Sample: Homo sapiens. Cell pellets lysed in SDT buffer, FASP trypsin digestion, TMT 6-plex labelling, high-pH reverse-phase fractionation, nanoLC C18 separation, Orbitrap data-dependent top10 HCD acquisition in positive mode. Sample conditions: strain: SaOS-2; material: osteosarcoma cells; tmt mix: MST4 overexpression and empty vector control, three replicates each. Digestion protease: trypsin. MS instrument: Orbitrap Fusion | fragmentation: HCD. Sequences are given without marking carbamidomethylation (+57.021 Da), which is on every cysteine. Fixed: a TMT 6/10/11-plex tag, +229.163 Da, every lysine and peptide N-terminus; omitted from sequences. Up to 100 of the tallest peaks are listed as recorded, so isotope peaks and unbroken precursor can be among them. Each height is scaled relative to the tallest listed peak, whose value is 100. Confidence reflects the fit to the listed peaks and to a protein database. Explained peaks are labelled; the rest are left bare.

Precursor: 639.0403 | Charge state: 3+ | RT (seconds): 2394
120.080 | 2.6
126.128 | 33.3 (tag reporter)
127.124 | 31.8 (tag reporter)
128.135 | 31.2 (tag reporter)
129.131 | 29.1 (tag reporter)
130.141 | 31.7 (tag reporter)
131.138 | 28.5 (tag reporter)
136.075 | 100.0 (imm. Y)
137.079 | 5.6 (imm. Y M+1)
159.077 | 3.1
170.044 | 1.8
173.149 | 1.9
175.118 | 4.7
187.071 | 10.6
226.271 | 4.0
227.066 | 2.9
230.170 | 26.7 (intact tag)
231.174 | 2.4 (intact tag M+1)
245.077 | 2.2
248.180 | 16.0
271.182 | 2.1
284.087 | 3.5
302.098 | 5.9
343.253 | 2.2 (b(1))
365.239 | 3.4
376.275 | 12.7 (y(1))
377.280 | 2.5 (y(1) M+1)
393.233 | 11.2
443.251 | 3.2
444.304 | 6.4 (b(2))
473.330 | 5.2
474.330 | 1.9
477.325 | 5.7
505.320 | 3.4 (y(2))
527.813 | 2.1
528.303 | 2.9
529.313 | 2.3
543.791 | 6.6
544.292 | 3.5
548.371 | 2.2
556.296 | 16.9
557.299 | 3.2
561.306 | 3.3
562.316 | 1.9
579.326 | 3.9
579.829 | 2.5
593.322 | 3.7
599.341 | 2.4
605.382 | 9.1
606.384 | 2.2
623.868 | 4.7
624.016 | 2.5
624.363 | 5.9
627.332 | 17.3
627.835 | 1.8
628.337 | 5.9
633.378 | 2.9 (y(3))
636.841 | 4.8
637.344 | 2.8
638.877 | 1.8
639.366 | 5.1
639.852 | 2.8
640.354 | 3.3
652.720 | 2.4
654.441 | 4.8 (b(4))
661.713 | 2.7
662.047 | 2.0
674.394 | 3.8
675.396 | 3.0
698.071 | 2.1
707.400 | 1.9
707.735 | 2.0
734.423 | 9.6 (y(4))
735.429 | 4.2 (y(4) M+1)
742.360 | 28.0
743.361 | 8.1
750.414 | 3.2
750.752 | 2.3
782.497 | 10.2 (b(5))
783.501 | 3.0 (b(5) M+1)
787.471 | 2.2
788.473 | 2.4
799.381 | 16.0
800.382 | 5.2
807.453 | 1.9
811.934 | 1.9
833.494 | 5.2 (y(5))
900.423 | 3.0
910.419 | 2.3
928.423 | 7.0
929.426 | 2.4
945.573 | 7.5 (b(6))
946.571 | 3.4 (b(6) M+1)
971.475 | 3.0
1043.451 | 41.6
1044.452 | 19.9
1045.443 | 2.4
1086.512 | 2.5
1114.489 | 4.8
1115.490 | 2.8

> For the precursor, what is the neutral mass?
1914.099 Da, from (m/z − 1.00728) × 3.

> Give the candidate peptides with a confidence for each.
LTPLQYHVTQEK
Estimated confidence: firm

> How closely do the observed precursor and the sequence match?
That is an error of +0.5 ppm, since the calculated m/z is 639.0400.